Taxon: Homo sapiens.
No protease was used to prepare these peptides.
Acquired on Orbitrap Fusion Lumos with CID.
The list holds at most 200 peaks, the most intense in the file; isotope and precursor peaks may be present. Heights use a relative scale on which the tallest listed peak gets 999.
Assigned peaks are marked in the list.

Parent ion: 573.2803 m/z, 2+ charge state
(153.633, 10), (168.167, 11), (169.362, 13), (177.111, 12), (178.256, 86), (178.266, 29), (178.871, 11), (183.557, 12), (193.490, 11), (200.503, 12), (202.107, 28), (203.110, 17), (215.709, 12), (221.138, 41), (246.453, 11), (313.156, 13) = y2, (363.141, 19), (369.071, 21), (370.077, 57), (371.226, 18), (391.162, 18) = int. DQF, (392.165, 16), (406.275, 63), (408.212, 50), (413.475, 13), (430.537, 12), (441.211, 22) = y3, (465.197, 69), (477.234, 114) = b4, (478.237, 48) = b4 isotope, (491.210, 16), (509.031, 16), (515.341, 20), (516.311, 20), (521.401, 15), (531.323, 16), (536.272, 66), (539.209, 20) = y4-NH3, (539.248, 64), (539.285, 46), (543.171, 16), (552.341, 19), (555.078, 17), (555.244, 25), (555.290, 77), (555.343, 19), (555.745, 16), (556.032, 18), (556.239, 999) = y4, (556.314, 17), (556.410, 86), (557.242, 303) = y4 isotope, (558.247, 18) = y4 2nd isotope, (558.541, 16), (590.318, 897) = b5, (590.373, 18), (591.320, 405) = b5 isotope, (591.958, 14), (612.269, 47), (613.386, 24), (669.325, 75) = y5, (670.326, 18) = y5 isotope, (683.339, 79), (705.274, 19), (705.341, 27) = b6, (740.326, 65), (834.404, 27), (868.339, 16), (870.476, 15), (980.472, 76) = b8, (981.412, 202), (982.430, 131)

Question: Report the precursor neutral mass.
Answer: Using (m/z − 1.00728) × 2, the mass is 1144.546 Da.

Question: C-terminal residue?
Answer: It is phenylalanine (F).

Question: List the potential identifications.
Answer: AYEIIDQFF
Confidence: 99%
Also possible: none close
Probable co-eluting peptide: SYDVFQLEF (2+), giving 408.212 = y3, 465.197 = b4, 536.272 = y4, 612.269 = b5, 683.339 = y5, 740.326 = b6